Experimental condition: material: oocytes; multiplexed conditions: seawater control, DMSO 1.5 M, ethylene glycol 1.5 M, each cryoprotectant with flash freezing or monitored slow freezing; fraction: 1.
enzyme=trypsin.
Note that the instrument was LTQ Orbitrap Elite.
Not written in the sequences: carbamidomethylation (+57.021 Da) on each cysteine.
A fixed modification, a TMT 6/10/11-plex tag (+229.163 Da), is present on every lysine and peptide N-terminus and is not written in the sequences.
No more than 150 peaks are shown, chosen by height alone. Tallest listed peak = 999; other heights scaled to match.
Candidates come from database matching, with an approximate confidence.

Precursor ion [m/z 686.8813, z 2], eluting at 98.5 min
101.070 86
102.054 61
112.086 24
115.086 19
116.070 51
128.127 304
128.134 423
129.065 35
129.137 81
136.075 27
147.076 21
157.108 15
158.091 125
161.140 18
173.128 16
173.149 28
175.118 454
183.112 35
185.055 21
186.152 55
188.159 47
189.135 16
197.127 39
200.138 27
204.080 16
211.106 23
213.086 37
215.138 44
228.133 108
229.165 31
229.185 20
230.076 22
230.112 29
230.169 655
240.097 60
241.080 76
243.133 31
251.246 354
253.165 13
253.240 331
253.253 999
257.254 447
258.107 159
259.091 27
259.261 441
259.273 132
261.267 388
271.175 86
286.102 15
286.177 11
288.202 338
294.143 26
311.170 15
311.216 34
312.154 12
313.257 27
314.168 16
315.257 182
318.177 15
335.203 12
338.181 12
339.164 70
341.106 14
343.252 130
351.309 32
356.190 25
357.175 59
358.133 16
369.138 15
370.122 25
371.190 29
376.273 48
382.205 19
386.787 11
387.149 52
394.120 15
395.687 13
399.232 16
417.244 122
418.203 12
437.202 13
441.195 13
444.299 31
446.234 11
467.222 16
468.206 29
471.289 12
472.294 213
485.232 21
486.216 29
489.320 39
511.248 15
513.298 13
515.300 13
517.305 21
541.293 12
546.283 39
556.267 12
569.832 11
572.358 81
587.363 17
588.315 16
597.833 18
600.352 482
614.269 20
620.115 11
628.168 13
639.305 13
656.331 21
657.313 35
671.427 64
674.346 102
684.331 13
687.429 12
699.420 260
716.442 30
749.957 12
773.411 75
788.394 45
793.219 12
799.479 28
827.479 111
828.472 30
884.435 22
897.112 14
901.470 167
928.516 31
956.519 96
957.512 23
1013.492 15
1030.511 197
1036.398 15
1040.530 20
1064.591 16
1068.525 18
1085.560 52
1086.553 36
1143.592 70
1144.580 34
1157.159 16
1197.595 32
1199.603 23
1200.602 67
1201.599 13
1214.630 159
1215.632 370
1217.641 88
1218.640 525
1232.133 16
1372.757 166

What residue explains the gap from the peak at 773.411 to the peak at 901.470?
The gap is 128.059, which matches glutamine (Q), residue mass 128.059.

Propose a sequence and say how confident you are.
IEQVQEEIR
Match confidence: secure, 99%
Lower-ranked matches: -

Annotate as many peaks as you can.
[(101.070, "imm(Q)"), (102.054, "imm(E)"), (112.086, "imm(R-NH3)"), (128.127, "tag reporter"), (128.134, "tag reporter"), (129.137, "tag reporter"), (157.108, "y1-H2O"), (158.091, "y1-NH3"), (175.118, "y1"), (230.169, "intact tag"), (271.175, "y2-NH3"), (288.202, "y2"), (315.257, "a1"), (339.164, "internal EQV-H2O"), (343.252, "b1"), (356.190, "internal QVQ"), (357.175, "internal EQV"), (369.138, "internal QEE-H2O"), (387.149, "internal QEE"), (399.232, "y3-H2O"), (417.244, "y3"), (444.299, "a2"), (472.294, "b2"), (485.232, "internal EQVQ"), (486.216, "internal VQEE"), (546.283, "y4"), (572.358, "a3"), (600.352, "b3"), (656.331, "y5-H2O"), (657.313, "y5-NH3"), (671.427, "a4"), (674.346, "y5"), (699.420, "b4"), (773.411, "y6"), (799.479, "a5"), (827.479, "b5"), (884.435, "y7-NH3"), (901.470, "y7"), (956.519, "b6"), (1013.492, "y8-NH3"), (1030.511, "y8"), (1085.560, "b7"), (1372.757, "parent")]

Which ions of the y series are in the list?
y1, y2, y3, y4, y5, y6, y7 and y8.

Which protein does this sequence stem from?
Intraflagellar transport protein 74 (MGAL_10B066030, A0A8B6GD36), residues 328 to 336.

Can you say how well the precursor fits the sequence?
m/z calculated: 686.8853. Resulting error: -5.9 ppm.

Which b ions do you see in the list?
b1, b2, b3, b4, b5, b6 and b7.